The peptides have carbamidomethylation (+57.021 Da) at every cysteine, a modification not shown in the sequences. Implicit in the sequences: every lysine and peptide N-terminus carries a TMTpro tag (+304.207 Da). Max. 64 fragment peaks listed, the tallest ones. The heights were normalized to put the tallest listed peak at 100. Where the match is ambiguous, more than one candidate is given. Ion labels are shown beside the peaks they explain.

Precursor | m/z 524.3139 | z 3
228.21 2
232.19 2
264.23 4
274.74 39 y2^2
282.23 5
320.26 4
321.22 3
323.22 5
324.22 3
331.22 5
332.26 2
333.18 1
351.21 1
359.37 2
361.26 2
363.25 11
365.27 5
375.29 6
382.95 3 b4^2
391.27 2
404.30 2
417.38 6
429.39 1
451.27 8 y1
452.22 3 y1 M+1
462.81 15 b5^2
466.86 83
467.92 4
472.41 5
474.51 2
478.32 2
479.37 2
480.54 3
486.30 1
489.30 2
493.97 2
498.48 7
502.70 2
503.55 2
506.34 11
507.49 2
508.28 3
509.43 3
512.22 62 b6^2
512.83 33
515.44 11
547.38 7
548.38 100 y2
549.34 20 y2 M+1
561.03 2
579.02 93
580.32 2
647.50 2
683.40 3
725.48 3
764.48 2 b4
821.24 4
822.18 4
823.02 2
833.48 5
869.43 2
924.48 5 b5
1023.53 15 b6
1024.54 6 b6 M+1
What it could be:
  QLFACVPK 98%
Mods: only the fixed ones; Molecular formula: C60[13C]14H121N13[15N]4O17S; Monoisotopic mass: 1569.9198 Da; Protein match: Ankyrin repeat and KH domain-containing protein 1 (ANKHD1, Q8IWZ3); Organism: Homo sapiens; Precursor neutral mass: 1569.920 Da; Order not shown by the fragments: Q1-A4

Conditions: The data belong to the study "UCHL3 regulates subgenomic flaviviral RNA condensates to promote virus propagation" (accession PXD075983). Sample species: Homo sapiens. Sample details: strain: HEK293; material: streptavidin pulldown of cell lysate; extract: biotinylated proteins (BASU proximity labelling, streptavidin enrichment); mixed conditions: ZIKV sfRNA-BoxB or control RNA motif, Zika virus or mock infection. Digestion protease: trypsin. MS2 spectra: CID, acquired on Q Exactive HF. Fragment m/z values are accurate only to about 0.5.